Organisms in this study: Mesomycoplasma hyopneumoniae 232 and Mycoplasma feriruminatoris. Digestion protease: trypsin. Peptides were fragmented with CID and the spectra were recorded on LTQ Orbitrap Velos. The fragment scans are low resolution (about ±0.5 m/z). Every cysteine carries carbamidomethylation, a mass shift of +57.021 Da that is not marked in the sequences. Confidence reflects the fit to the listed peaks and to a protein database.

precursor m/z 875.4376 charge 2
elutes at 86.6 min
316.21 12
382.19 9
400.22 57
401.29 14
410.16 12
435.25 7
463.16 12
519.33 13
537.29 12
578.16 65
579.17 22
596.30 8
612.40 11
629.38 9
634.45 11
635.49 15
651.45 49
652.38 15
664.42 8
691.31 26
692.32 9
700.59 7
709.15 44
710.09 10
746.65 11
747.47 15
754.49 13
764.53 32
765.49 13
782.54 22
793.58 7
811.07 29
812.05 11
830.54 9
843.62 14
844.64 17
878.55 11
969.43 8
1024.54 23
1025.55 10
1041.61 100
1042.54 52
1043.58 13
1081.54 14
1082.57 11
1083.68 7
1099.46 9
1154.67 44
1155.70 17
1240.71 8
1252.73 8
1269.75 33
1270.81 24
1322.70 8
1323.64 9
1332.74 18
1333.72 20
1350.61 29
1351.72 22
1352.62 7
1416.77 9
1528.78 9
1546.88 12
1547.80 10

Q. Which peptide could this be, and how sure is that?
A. EGFFDLYNINHPVGK (almost certain)

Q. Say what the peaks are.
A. y4 = 400.22, y5 = 537.29, y6 = 651.45, y7 = 764.53, y8 = 878.55, y9 = 1041.61, y10 = 1154.67, y11 = 1269.75, y11^2 = 635.49, y12 = 1416.77, y13^2 = 782.54, y14^2 = 811.07, b5 = 596.30, b9 = 1099.46, b11 = 1350.61, y5-H2O = 519.33, y6-NH3 = 634.45, y7-NH3 = 747.47, y9-NH3 = 1024.54, y11-NH3 = 1252.73, b3-H2O = 316.21, b4-H2O = 463.16, b6-H2O = 691.31, b8-NH3 = 969.43, b9-H2O = 1081.54, b11-H2O = 1332.74, b11-NH3 = 1333.72, b13-H2O = 1528.78, b14-H2O^2 = 793.58, a11 = 1322.70, y10^2 or b5-H2O = 578.16, y12^2 or b6 = 709.15, b13 or y13-NH3 = 1546.88, y4+i = 401.29, y6+i = 652.38, b6-H2O+i = 692.32, y7+i = 765.49, y9-NH3+i = 1025.55, y9+i = 1042.54, y10+i = 1155.70, y11+i = 1270.81, b11+i = 1351.72

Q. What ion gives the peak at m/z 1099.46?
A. Ion: b9. m/z: 1099.46. Corresponds to the first 9 residues (EGFFDLYNI), charge 1+.

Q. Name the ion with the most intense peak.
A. The ion y9 gives the peak at m/z 1041.61; it corresponds to the last 9 residues (YNINHPVGK), charge 1+.

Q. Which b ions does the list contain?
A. b5, b9 and b11.

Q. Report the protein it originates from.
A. PDxFFG protein (mhp165, Q601N7, Mesomycoplasma hyopneumoniae), residues 458 to 472.